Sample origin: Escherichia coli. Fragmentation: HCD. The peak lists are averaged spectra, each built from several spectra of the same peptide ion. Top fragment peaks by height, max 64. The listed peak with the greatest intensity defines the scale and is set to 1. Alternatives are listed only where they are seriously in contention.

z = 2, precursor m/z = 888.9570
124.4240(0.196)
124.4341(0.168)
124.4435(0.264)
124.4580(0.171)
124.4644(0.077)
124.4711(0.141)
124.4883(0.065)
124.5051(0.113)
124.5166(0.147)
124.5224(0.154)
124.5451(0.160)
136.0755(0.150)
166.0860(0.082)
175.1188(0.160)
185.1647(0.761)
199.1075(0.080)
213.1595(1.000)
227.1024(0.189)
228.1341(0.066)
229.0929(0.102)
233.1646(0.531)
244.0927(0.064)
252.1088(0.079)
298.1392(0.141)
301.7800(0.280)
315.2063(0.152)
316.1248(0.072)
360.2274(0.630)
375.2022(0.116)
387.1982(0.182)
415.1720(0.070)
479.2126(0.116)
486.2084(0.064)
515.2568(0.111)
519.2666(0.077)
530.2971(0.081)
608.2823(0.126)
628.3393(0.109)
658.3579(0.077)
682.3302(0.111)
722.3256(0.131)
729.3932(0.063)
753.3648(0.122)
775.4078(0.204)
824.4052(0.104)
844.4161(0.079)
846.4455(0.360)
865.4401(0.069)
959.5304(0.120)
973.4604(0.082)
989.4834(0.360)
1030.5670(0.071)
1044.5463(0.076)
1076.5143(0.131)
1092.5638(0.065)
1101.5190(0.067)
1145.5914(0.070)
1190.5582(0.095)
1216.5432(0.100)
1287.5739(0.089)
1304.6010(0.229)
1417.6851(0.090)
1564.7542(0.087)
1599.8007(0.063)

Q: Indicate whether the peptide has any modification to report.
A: Nope.

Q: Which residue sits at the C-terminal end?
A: Phenylalanine, i.e. F.

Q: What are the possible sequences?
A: VIFINNSPAVNHYAAF 0.99

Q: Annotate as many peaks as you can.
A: 136.0755 is Imm-Y; 166.0860 is y1; 185.1647 is a2; 213.1595 is b2; 316.1248 is internal NNS; 360.2274 is b3; 375.2022 is internal FIN; 415.1720 is internal NHY; 486.2084 is internal NHYA; 519.2666 is internal PAVNH; 608.2823 is y5; 682.3302 is internal PAVNHY; 722.3256 is y6; 989.4834 is y9; 1076.5143 is y10; 1190.5582 is y11; 1287.5739 is y12-17; 1304.6010 is y12; 1417.6851 is y13; 1564.7542 is y14

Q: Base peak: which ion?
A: The peak at m/z 213.1595 is b2: the first 2 residues (VI), charge 1+.